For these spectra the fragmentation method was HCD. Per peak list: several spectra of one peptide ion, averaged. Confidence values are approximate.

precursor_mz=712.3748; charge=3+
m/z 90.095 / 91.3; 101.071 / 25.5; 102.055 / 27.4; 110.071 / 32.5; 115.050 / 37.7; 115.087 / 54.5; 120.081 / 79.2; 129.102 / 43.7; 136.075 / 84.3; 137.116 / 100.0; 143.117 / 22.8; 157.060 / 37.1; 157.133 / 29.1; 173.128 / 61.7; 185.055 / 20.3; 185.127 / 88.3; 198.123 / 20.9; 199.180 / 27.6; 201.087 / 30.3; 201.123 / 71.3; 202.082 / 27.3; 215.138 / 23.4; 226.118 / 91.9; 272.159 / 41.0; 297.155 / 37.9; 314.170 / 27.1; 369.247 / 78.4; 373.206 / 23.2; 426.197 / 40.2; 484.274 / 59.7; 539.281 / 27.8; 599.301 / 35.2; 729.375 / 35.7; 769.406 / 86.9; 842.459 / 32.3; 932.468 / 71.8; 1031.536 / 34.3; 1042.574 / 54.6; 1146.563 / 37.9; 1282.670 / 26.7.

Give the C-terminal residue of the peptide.
Arginine, written R.

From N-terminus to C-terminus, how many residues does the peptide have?
It has 19 residues.

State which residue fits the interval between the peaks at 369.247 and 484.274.
Difference 115.027, in line with aspartate (D) (residue mass 115.027).

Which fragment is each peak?
101.071 is imm(Q), 102.055 is imm(E), 136.075 is imm(Y), 185.055 is b2-NH3, 185.127 is y1, 202.082 is b2, 297.155 is internal-PQA, 314.170 is internal-AEL, 369.247 is y3, 426.197 is internal-PQAE, 484.274 is y4, 539.281 is internal-PQAEL, 599.301 is y5, 769.406 is y7, 932.468 is y8, 1031.536 is y9, 1146.563 is y10, 1282.670 is y11

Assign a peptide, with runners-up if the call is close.
SNPQAELIK(+8.01)DVYGIDDALR(+10.01)
Confidence: 99%

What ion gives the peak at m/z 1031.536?
That's y9 at m/z 1031.536, in other words the last 9 residues (VYGIDDALR), charge 1+.

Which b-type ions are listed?
b2.

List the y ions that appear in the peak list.
y1, y3, y4, y5, y7, y8, y9, y10 and y11.